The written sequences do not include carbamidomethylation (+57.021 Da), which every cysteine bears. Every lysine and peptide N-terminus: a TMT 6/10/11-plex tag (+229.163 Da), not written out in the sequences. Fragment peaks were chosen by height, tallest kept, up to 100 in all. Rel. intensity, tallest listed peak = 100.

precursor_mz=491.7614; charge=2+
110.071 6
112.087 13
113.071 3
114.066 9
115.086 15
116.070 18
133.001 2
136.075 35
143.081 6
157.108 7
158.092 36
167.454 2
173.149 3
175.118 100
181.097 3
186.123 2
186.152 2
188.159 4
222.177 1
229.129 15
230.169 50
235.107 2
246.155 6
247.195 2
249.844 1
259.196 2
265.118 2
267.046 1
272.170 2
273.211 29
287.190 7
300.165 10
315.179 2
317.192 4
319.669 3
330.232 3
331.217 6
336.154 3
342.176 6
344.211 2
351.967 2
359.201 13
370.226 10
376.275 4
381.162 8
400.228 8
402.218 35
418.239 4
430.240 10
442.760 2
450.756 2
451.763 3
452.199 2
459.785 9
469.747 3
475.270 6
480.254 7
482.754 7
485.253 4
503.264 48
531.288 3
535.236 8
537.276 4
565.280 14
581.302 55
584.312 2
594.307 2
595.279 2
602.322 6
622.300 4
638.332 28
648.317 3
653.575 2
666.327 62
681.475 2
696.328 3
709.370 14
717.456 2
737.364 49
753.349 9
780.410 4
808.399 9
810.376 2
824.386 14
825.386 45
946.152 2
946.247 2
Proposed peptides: {"GN[Deamidated]TYAAR": 0.99}
Molecular formula: C39[13C]4H68N11[15N]O14
Mass error: -0.0 ppm
Explained intensity: 67%
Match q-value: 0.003
Species: Chlamydomonas reinhardtii
Neutral mass: 981.508 Da
Order not shown by the fragments: none
Fragment matches: 175.118 (y1+) | 246.155 (y2+) | 317.192 (y3+) | 480.254 (y4+) | 581.302 (y5+) | 696.328 (y6+) | 287.190 (b1+) | 402.218 (b2+) | 503.264 (b3+) | 666.327 (b4+) | 737.364 (b5+) | 808.399 (b6+) | 157.108 (y1-H2O+) | 158.092 (y1-NH3+) | 229.129 (y2-NH3+) | 300.165 (y3-NH3+) | 485.253 (b3-H2O+) | 648.317 (b4-H2O+) | 259.196 (a1+) | 475.270 (a3+) | 638.332 (a4+) | 709.370 (a5+) | 780.410 (a6+) | 482.754 (parent-H2O++) | 115.086 (int(AA-CO)) | 143.081 (int(AA)) | 235.107 (int(YA)) | 265.118 (int(TY)) | 336.154 (int(TYA)) | 112.087 (immonium R-NH3) | 136.075 (immonium Y) | 230.169 (cleaved tag)

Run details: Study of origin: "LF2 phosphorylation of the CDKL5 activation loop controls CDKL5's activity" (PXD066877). The origin of the sample is Chlamydomonas reinhardtii. Flagella proteins separated by SDS-PAGE, in-gel trypsin digestion, TMT 6-plex labelling, high-pH reversed-phase fractionation (8 fractions) or Fe-NTA phosphopeptide enrichment; nanoLC C18 on Q Exactive Plus or Orbitrap Fusion. The protease here was trypsin. Ion dissociation was performed by HCD.